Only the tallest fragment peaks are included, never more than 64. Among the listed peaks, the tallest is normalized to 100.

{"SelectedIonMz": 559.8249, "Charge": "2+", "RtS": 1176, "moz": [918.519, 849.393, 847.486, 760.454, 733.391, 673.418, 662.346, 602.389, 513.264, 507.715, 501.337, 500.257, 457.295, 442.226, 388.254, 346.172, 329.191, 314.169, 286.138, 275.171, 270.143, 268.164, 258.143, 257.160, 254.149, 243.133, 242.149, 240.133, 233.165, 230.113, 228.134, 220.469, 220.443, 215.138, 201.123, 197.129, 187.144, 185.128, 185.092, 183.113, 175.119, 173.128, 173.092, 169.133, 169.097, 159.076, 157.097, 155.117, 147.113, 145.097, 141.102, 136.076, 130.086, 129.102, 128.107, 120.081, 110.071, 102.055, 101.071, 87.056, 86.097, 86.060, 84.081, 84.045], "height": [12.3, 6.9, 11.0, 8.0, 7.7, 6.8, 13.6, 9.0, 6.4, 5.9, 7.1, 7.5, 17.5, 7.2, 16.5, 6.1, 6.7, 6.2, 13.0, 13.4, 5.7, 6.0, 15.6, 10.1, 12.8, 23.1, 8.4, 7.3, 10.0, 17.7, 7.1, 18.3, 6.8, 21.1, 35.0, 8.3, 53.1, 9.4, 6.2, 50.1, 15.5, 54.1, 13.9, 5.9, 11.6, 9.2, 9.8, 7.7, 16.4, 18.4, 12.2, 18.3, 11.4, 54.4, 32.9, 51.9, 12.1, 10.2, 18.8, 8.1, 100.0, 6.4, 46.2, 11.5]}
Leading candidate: VTASSATLLQK, probability 0.99
Formula: C48H87N13O17; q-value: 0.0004; From protein: 60S acidic ribosomal protein P0 (PF3D7_1130200, Q8II61); Organism: Plasmodium falciparum; Neutral mass: 1117.635 Da; Stretches of unproven order: V1-T2
What each peak is: {"84.045": "imm Q-NH3", "84.081": "imm K-NH3", "86.097": "imm L/I", "101.071": "imm Q", "129.102": "y1-H2O", "130.086": "y1-NH3", "147.113": "y1", "173.128": "a2", "183.113": "b2-H2O", "201.123": "b2", "254.149": "b3-H2O", "257.160": "y2-H2O", "258.143": "y2-NH3", "275.171": "y2", "388.254": "y3", "501.337": "y4", "602.389": "y5", "673.418": "y6", "760.454": "y7", "847.486": "y8", "918.519": "y9"}

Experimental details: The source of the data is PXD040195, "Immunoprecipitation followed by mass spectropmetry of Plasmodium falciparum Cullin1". The sample analysed here came from Plasmodium falciparum 3D7. Saponin-isolated parasites lysed in NP-40 buffer; GFP-Trap immunoprecipitation; SDS elution, short SDS-PAGE stacking, in-gel trypsin digestion; LC-MS/MS on Q Exactive HF with HCD fragmentation. The sample: material: parasite lysate (asexual erythrocytic stages); genotype: PfCullin-1 GFP knock-in; treatment: GFP-Trap immunoprecipitation; time: asynchronous culture; medium: RPMI 1640-albumax with human erythrocytes; extract: GFP-Trap eluate, in-gel tryptic digest. The sample was digested using trypsin. Instrument = Q Exactive HF; fragmentation = HCD.